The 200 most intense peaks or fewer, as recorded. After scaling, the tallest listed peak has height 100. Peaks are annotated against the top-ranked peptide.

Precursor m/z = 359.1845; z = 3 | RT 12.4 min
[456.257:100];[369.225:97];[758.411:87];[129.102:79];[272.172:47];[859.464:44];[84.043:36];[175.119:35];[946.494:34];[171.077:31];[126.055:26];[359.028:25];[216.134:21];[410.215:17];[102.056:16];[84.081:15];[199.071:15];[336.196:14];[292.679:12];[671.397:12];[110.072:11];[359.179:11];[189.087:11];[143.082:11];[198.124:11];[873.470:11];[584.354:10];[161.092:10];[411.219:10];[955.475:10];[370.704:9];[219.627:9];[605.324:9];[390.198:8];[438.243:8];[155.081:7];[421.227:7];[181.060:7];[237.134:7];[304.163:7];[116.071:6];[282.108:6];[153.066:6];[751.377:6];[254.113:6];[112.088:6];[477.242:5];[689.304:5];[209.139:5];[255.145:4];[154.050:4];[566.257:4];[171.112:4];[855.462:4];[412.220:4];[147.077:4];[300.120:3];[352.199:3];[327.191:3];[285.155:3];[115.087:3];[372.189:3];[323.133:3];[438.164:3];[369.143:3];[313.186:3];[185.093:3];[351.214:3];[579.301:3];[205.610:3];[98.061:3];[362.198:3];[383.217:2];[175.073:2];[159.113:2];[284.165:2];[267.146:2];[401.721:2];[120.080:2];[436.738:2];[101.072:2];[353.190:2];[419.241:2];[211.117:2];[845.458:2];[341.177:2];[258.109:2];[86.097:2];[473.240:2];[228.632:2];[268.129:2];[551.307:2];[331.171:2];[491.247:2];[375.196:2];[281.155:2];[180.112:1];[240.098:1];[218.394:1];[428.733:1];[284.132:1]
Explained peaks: 175.119 is y1 +R, 272.172 is y2 +P, 369.225 is y3 +P, 456.257 is y4 +S, 228.632 is y4(2+), 584.354 is y5 +K, 292.679 is y5(2+), 336.196 is y6(2+) +S, 758.411 is y7 +S, 859.464 is y8 +T, 946.494 is y9 +S, 255.145 is y2-NH3, 351.214 is y3-H2O, 352.199 is y3-NH3, 438.243 is y4-H2O, 219.627 is y4-H2O(2+), 284.165 is y5-NH3(2+), 327.191 is y6-H2O(2+), 370.704 is y7-H2O(2+), 421.227 is y8-H2O(2+), 199.071 is b2-H2O, 300.120 is b3-H2O, 689.304 is b7-H2O, 102.056 is a1, 189.087 is a2, 147.077 is int(SS-CO), 175.073 is int(SS), 185.093 is int(SP), 198.124 is int(SK-H2O), 216.134 is int(SK), 313.186 is int(KSP), 390.198 is int(SSKS), 84.081 is imm(K-NH3), 112.088 is imm(R-NH3)
Best match: ESTSSKSPPR
Chance of being right: 0.99
Next best: none in contention
Mods: none
Molecular formula: C43H74N14O18
Calculated mass: 1074.5306 Da
Share of listed intensity explained: 58%
Backbone bonds with an ion: 9 of 9
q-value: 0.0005
Source protein: General transcription factor II-I (GTF2I, P78347)
Location: 817-826
Residues the ladder does not order: none

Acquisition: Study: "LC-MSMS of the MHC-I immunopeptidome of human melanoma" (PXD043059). The biological material was derived from Homo sapiens. Recorded for this sample: extract: MHC class I immunoprecipitated peptides. A protease was not used on the sample before the peptides were measured. The instrument used was orbitrap.